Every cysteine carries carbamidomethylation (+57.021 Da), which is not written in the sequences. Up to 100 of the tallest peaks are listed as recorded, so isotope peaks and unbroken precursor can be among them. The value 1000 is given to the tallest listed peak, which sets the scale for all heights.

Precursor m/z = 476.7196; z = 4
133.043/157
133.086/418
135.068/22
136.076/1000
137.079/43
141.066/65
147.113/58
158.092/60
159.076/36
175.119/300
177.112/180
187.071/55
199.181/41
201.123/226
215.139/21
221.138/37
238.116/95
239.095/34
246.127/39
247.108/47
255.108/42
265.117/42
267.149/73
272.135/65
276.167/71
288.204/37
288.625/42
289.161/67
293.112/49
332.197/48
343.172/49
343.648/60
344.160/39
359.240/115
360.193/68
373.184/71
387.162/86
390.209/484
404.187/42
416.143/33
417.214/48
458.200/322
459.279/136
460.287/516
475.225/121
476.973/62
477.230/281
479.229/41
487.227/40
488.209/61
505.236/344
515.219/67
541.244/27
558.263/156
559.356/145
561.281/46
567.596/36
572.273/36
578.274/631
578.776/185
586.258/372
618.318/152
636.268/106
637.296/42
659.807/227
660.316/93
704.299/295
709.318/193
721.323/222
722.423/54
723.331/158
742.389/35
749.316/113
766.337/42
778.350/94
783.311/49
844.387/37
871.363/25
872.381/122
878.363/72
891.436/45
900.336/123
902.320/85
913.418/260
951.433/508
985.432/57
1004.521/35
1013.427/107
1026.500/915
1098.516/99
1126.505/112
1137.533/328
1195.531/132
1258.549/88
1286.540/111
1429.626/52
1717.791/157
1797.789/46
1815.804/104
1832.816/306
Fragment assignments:
175.119  y1
276.167  y2
390.209  y3
505.236  y4
618.318  y5
778.350  y6
891.436  y7
1004.521  y8
578.274  y9²⁺
659.807  y10²⁺
1717.791  y13
1832.816  y14
187.071  b2
343.172  b3
458.200  b4
586.258  b5
749.316  b6
900.336  b7
1013.427  b8
1126.505  b9
1286.540  b10
158.092  y1-NH3
373.184  y3-NH3
487.227  y4-H2O
488.209  y4-NH3
1137.533  y9-H2O
1429.626  y11-NH3
1815.804  y14-NH3
159.076  a2
558.263  a5
721.323  a6
985.432  a8
1098.516  a9
1258.549  a10
265.117  int. E(+21.98)L
272.135  int. DR
387.162  int. DRD
515.219  int. DRDQ
133.043  immonium C(cam)
136.076  immonium Y
137.079  immonium Y iso1
578.776  y9²⁺ iso1
Shortlist:
#1 ADRDQYELLCLDNTR with a sodium ion in place of a proton (+21.982 Da) (unlocalised): 90%
Precursor neutral mass: 1902.849 Da

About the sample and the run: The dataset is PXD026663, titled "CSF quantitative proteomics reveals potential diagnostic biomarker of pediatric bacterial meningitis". Sample species: Homo sapiens. Sample conditions: material: cerebrospinal fluid. Protein cleavage by trypsin. The experiment used Q Exactive as its mass spectrometer. The peak lists were processed by MaxQuant, which moves fragments of known charge to their 1+ m/z.